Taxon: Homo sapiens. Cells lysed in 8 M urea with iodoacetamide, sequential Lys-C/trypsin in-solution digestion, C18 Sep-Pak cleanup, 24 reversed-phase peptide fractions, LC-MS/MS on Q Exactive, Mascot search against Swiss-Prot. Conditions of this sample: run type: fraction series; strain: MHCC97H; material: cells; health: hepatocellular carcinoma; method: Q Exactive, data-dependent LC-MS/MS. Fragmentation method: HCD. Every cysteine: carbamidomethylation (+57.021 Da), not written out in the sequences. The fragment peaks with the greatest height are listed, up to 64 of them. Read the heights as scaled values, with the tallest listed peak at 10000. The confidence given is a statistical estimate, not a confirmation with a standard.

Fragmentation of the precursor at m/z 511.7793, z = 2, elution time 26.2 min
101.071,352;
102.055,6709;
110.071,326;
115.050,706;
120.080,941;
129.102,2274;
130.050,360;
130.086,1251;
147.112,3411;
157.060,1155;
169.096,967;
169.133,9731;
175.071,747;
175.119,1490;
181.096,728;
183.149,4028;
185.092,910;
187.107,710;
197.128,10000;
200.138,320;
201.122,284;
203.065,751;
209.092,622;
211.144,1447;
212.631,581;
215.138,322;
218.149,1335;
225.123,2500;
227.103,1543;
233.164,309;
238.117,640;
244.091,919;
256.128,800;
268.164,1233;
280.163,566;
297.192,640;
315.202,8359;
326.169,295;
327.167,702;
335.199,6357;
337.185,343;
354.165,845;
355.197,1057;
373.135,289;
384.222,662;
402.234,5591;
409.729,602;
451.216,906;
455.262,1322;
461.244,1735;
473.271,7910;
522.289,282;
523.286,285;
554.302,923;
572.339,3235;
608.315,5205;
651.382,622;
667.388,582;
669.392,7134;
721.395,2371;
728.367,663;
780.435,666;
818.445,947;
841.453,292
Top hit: [Gln->pyro-Glu]-QLEPVASPAK [confident, 99%]
Modifications: cyclisation to pyroglutamate on the N-terminus; Elemental formula: C46H75N11O15; Calculated monoisotopic mass: 1021.5444 Da; Mass error: -0.4 ppm; Bonds covered: 8 of 9; From protein: Plectin (PLEC, Q15149); Residues: 1429-1438; Protein's organism: Homo sapiens; Neutral mass: 1021.544 Da
Labelled peaks: y1 (147.112), y2 (218.149), y3 (315.202), y4 (402.234), y5 (473.271), y6 (572.339), y7 (669.392), y7 2+ (335.199), b2 (225.123), b3 (354.165), b4 (451.216), y1-H2O (129.102), y1-NH3 (130.086), y2-H2O (200.138), y2-NH3 (201.122), y3-H2O (297.192), y4-H2O (384.222), y5-H2O (455.262), y7-H2O (651.382), a2 (197.128), a3 (326.169), internal PA (169.096), internal SP (185.092), internal EP-H2O (209.092), internal EP (227.103), internal ASP-H2O (238.117), internal ASP (256.128), internal PVA (268.164), internal ASPA (327.167), internal PVAS (355.197), internal PVASPA (523.286), imm. Q (101.071), imm. E (102.055)